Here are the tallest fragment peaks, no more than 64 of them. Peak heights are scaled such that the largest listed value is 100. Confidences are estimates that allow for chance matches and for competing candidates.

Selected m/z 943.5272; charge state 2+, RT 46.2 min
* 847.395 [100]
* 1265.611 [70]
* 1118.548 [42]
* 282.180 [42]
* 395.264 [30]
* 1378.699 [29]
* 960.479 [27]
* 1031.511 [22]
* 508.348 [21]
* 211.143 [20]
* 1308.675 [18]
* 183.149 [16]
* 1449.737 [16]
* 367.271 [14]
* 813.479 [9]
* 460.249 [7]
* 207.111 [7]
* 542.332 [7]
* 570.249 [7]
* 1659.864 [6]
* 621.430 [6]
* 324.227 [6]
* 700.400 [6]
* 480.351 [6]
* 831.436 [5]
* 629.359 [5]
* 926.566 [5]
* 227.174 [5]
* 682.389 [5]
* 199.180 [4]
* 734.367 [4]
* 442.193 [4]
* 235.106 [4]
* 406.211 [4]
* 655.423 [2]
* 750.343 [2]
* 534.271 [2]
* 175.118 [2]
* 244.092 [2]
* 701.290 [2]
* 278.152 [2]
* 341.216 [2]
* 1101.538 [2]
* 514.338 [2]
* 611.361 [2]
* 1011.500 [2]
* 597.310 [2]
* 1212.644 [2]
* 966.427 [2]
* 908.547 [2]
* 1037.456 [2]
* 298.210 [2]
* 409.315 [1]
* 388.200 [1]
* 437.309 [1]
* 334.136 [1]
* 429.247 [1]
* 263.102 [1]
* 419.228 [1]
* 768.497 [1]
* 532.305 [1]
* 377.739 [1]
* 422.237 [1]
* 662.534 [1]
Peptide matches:
  LLPLAIFSALPSEQQMK 99%
Mods: none
Elemental formula: C87H144N20O24S
Monoisotopic mass: 1885.0383 Da
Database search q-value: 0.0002
Observed mass: 1885.040 Da
Peak labels:
mz,ion
847.40,y7
1265.61,y11
1118.55,y10
282.18,internal PLA
395.26,internal LPLA
1378.70,y12
960.48,y8
1031.51,y9
508.35,b5
211.14,internal LP
183.15,internal LP-CO
1449.74,y13
542.33,internal PLAIF
570.25,internal PSEQQ
1659.86,y15
621.43,b6
324.23,b3
480.35,a5
629.36,internal PLAIFS
926.57,b9
227.17,b2
199.18,a2
442.19,internal PSEQ
406.21,y3
750.34,y6
534.27,y4
701.29,internal PSEQQM
278.15,y2
908.55,b9-H2O
298.21,internal LAI
409.32,a4
388.20,y3-H2O
437.31,b4
419.23,internal AIFS
768.50,b7
Likely also present: SFFDAAEEMTSSLFDIMGDHHPSTR/3 at m/z 943.42, with y1 175.12, b2 235.11, y4 460.25, y5 597.31, y6 734.37, y9 1037.46

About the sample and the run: Origin (species): Arabidopsis thaliana. The digestion used trypsin.